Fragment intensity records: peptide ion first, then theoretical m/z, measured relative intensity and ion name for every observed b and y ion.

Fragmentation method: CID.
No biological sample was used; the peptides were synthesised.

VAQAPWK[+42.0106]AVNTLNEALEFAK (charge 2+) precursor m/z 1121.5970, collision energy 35
365.218:5 y3
370.208:1 b4
467.261:2 b5
494.261:6 y4
554.301:3 b10++
568.303:2 y10++
604.825:1 b11++
607.345:6 y5
625.325:3 y11++
653.341:5 b6
674.859:2 y12++
678.382:7 y6
710.378:3 y13++
718.388:2 b13++
782.910:2 b14++
795.430:4 y14++
807.425:5 y7
818.428:3 b15++
823.446:22 b7
874.970:4 b16++
888.470:4 y15++
894.483:19 b8
921.468:24 y8
936.996:100 y16++
939.491:6 b17++
972.515:40 y17++
993.552:34 b9
1013.026:4 b18++
1034.552:17 y9
1036.544:15 y18++
1048.544:11 b19++
1072.063:5 y19++
1107.595:18 b10
1135.599:32 y10
1208.642:8 b11
1249.642:48 y11
1321.726:14 b12
1348.711:32 y12
1419.748:53 y13
1435.769:3 b13
1564.812:5 b14
1589.853:14 y14
1635.849:5 b15
1748.933:7 b16
1775.933:2 y15
1872.985:33 y16
1877.976:3 b17
1944.023:3 y17

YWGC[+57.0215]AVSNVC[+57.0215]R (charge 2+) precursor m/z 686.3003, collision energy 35
335.150:12 y2
350.150:24 b2
407.171:5 b3
434.218:7 y3
511.729:3 y9++
548.261:13 y4
567.202:8 b4
604.769:13 y10++
635.293:71 y5
638.239:12 b5
734.361:27 y6
737.308:33 b6
805.398:24 y7
824.340:4 b7
938.383:2 b8
965.429:15 y8
1022.451:100 y9
1037.451:8 b9
1197.482:4 b10

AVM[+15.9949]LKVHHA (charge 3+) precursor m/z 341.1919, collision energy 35
171.113:9 b2
227.114:2 y2
232.124:2 y4++
280.167:2 b5++
296.172:1 y5++
318.148:10 b3
329.701:2 b6++
352.714:7 y6++
364.173:1 y3
398.231:3 b7++
426.231:100 y7++
431.232:1 b4
463.241:3 y4
466.760:4 b8++
475.766:29 y8++

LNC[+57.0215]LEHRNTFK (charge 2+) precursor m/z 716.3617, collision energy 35
228.134:7 b2
294.181:13 y2
388.165:23 b3
395.229:7 y3
501.249:13 b4
509.272:13 y4
519.251:17 b8++
522.783:10 y8++
569.775:17 b9++
602.798:37 y9++
630.292:27 b5
643.309:100 b10++
659.820:20 y10++
665.373:57 y5
767.350:30 b6
802.432:87 y6
923.452:27 b7
931.474:37 y7
1037.495:10 b8
1044.558:10 y8
1138.542:13 b9
1204.589:7 y9
1285.611:13 b10

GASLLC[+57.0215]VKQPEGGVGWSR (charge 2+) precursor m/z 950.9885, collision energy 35
442.266:4 b5
448.230:1 y3
479.263:7 b9++
505.252:10 y4
592.311:4 b11++
600.810:2 y11++
602.297:4 b6
604.320:3 y5
661.342:6 y6
701.365:16 b7
718.363:51 y7
730.359:10 y13++
786.901:10 y14++
829.460:7 b8
843.443:6 y15++
847.406:5 y8
886.959:7 y16++
922.478:5 y17++
944.458:100 y9
957.519:13 b9
1054.571:14 b10
1072.517:70 y10
1183.614:12 b11
1200.612:59 y11
1240.635:1 b12
1297.657:1 b13
1299.680:21 y12
1396.725:5 b14
1459.711:21 y13
1572.795:5 y14
1639.826:2 b16
1726.858:2 b17